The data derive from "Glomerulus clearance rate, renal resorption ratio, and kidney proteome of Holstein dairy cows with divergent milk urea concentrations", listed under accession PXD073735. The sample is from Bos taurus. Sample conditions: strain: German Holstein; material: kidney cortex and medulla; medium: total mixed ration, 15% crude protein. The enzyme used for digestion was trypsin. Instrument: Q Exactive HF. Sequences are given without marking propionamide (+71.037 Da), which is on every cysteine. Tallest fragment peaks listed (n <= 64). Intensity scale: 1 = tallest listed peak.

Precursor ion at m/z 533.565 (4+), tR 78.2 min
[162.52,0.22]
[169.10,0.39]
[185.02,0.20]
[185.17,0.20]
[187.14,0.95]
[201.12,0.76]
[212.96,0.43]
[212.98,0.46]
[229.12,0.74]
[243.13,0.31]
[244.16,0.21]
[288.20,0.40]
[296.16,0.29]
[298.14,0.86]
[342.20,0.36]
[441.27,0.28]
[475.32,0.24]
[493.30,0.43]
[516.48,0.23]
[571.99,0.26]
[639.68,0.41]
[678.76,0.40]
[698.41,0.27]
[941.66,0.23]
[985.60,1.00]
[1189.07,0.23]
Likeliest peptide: VELVPPTPAEIPTAIQSLKK - probable, 90%
Modifications: none; Chemical formula: C98H167N23O29; Calculated mass: 2130.2300 Da; Matched intensity: 49%; Neutral mass: 2130.231 Da
Peaks accounted for: 475.32: y4, 985.60: y9, 493.30: y9(2+), 698.41: y13(2+), 229.12: b2, 342.20: b3, 441.27: b4, 201.12: a2, 296.16: internal PPT, 298.14: internal PAE